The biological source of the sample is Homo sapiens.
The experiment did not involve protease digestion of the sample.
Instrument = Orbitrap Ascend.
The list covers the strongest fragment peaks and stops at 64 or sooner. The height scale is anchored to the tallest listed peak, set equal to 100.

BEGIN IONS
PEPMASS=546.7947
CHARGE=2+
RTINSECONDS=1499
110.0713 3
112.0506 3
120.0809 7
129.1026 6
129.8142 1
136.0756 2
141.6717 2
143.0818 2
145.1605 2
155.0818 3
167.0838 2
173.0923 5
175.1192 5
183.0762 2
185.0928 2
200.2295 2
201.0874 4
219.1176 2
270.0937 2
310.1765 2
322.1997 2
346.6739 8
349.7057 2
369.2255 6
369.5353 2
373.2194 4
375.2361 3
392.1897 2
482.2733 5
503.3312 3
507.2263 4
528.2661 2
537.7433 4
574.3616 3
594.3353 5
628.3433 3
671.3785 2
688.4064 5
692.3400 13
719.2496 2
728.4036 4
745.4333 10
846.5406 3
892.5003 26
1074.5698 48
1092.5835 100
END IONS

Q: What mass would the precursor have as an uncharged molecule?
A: Multiplying (m/z − 1.00728) by 2 gives a neutral mass of 1091.575 Da.

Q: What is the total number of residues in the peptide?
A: Peptide length = 10 residues.

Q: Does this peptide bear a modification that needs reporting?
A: Negative.

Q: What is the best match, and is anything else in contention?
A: EAFGNAKTVR
Match probability: 99%

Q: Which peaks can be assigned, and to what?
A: 120.0809 is immonium F, 173.0923 is a2, 175.1192 is y1, 183.0762 is b2-H2O, 201.0874 is b2, 373.2194 is y7^2, 375.2361 is y3, 482.2733 is y9^2, 503.3312 is y4, 671.3785 is y6-NH3, 688.4064 is y6, 728.4036 is y7-NH3, 745.4333 is y7, 892.5003 is y8, 1092.5835 is precursor

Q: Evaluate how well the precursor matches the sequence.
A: Compared with the calculated m/z (546.7935), the error amounts to +2.3 ppm.